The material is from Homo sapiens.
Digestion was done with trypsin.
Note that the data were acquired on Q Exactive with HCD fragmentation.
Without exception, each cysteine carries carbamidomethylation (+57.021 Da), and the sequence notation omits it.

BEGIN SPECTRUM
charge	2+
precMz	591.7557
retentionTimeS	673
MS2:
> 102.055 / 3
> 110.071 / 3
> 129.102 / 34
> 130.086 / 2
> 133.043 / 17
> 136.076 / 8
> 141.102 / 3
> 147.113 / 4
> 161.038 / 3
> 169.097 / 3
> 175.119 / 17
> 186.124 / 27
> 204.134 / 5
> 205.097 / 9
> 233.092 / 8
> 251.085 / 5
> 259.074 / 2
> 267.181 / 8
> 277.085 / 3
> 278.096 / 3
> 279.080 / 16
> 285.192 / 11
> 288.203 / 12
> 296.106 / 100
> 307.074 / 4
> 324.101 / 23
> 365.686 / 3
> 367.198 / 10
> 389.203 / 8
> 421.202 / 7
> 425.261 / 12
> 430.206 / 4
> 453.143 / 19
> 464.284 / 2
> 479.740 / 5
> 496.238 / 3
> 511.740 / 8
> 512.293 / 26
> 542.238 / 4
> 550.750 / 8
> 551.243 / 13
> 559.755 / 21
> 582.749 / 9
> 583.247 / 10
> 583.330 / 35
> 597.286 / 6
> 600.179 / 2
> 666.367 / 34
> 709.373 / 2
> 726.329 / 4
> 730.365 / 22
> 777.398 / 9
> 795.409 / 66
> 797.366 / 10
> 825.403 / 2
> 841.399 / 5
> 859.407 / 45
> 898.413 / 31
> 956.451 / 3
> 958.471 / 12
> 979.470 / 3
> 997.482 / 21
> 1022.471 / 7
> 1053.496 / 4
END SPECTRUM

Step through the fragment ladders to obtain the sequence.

The precursor at m/z 591.7557 with charge 2+ has a neutral mass of 1181.497 Da.

y series, C-terminal end first, starting from the mass of water plus a proton (19.018):
y1 175.119: +156.101 = R
y2 288.203: +113.084 = L/I
y3 425.261: +137.058 = H
y4 512.293: +87.032 = S
y5 583.330: +71.037 = A
y6 730.365: +147.035 = M(+15.99)
y7 859.407: +129.042 = E
y8 1022.471: +163.064 = Y
From the last y ion to the intact peptide (MH+): 160.03 = C(+57.02)

b series | from N-terminus | start H+ (1.007):
b2 324.101: +323.094 = possibly C(+57.02) + Y
b3 453.143: +129.042 = E
b4 600.179: +147.036 = M(+15.99)

The matched sequence, CYEM(+15.99)ASHLR, has a theoretical mass of 1181.496 Da. Caveat: nothing in these steps tells L from I.

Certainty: high
Assignments: 102.055 (Imm-E), 110.071 (Imm-H), 133.043 (a1), 136.076 (Imm-Y), 175.119 (y1), 259.074 (internal-EM(+15.99)-H2O), 277.085 (internal-EM(+15.99)), 288.203 (y2), 296.106 (a2), 324.101 (b2), 365.686 (y6(2+)), 421.202 (y7-H2O(2+)), 425.261 (y3), 430.206 (y7(2+)), 453.143 (b3), 479.740 (y8-CH4SO(2+)), 511.740 (y8(2+)), 512.293 (y4), 559.755 (parent-CH4SO(2+)), 582.749 (parent-H2O(2+)), 583.247 (parent-H2O(2+) iso1), 583.330 (y5), 600.179 (b4), 666.367 (y6-CH4SO), 730.365 (y6), 795.409 (y7-CH4SO), 841.399 (y7-H2O), 859.407 (y7), 958.471 (y8-CH4SO), 1022.471 (y8)